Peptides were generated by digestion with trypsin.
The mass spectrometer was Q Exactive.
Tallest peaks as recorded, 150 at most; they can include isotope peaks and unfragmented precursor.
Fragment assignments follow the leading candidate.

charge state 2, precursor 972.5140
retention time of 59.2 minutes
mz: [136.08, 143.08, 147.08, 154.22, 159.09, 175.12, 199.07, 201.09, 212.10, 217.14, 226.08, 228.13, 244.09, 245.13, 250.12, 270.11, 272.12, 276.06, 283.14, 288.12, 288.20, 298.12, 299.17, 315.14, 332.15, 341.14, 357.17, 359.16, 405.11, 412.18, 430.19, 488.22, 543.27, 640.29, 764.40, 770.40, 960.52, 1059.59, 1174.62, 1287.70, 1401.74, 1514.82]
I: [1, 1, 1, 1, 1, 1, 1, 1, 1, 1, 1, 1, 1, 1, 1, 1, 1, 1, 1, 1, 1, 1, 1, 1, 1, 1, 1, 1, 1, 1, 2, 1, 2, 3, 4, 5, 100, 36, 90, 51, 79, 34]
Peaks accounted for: Y immonium = 136.08, b2+ = 143.08, y1+ = 175.12, int AE = 201.09, int LN = 228.13, int AES-H2O = 270.11, b3+ = 272.12, int AES = 288.12, y2+ = 288.20, int ALN = 299.17, b4-H2O+ = 341.14, b5-H2O+ = 412.18, b5+ = 430.19, b6+ = 543.27, b7-NH3+ = 640.29, y6+ = 764.40, b8+ = 770.40, y8+ = 960.52, y9+ = 1059.59, y10+ = 1174.62, y11+ = 1287.70, y12+ = 1401.74, y13+ = 1514.82
Rank 1: AAESALNIDVPVNAQYIR (90%)
Chemical formula: C85H138N24O28
Monoisotopic mass: 1943.0112 Da
Matched intensity: 98%
Backbone bonds with an ion: 11 of 17
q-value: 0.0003
Observed mass: 1943.013 Da
Order not fixed by the main ion series: S4-A5, P11-V12, N13-Y16